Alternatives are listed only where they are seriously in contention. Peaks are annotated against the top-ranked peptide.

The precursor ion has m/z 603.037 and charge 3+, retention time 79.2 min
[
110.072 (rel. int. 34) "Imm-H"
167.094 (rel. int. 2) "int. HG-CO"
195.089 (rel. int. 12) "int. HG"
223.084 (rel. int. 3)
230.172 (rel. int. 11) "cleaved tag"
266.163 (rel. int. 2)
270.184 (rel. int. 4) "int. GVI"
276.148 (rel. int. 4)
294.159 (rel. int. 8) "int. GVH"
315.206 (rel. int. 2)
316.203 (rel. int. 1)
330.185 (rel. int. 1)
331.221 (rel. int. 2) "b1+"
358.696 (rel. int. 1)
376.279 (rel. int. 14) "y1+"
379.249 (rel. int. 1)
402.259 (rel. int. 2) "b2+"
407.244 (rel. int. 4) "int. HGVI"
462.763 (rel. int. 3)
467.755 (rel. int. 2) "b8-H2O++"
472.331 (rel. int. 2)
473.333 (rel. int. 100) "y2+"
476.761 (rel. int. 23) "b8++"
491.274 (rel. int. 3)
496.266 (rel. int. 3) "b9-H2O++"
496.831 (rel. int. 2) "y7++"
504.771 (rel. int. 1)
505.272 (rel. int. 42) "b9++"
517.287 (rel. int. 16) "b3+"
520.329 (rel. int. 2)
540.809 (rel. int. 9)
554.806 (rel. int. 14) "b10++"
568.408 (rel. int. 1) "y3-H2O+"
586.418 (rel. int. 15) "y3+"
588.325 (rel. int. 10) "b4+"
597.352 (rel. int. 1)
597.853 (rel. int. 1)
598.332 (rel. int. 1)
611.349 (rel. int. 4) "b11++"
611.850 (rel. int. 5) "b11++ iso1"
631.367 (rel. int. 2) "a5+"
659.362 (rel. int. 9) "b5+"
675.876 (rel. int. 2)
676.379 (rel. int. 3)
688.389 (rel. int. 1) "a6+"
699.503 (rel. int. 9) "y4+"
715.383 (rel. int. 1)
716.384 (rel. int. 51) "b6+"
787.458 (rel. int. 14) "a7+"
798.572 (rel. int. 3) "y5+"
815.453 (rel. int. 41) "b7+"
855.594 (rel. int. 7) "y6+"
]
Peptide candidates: {"(+229.16)-TADAAGVHGVIIPK(+229.16)": "99%"}
Share of listed intensity explained: 91%
Cleavages seen: 13 of 13
Protein match: RNA methyltransferase, TrmH family, group 3 (Dhaf_0401, B8G1U5)
Organism: Desulfitobacterium hafniense
Stretches of unproven order: none

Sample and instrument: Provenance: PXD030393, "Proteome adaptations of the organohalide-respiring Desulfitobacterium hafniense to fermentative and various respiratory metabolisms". Species sampled: Desulfitobacterium hafniense DCB-2. Recorded for this sample: strain: DCB-2; material: cells; extract: OFF-Gel peptide fraction; fraction: 09. The peptides come from proteins digested with trypsin. Instrument: Orbitrap Fusion Lumos; fragmentation: HCD.